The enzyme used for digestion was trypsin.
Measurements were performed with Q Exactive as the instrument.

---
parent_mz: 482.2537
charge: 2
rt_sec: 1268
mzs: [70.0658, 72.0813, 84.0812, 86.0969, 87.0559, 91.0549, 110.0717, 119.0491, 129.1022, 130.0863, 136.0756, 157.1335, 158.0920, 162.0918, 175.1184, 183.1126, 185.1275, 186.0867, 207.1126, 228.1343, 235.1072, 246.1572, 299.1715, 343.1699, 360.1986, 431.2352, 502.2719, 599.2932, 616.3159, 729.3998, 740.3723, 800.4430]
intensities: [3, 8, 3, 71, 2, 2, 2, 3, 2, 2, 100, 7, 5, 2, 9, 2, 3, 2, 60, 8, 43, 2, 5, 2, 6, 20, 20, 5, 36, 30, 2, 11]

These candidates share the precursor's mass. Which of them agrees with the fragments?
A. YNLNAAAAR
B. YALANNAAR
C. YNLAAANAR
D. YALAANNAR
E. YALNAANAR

It's E: YALNAANAR. Per candidate, the matched b and y ions number 3 for A, 7 for B, 6 for C, 7 for D and 9 for E.

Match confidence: confident, 99%
Ion assignments: 175.1184 y1 +R, 246.1572 y2 +A, 360.1986 y3 +N, 431.2352 y4 +A, 502.2719 y5 +A, 616.3159 y6 +N, 729.3998 y7 +L, 800.4430 y8 +A, 235.1072 b2 +YA, 158.0920 y1-NH3, 343.1699 y3-NH3, 599.2932 y6-NH3, 207.1126 a2, 157.1335 int(AL-CO), 185.1275 int(AL), 186.0867 int(NA), 228.1343 int(LN), 299.1715 int(ALN), 86.0969 imm(L/I), 87.0559 imm(N), 136.0756 imm(Y)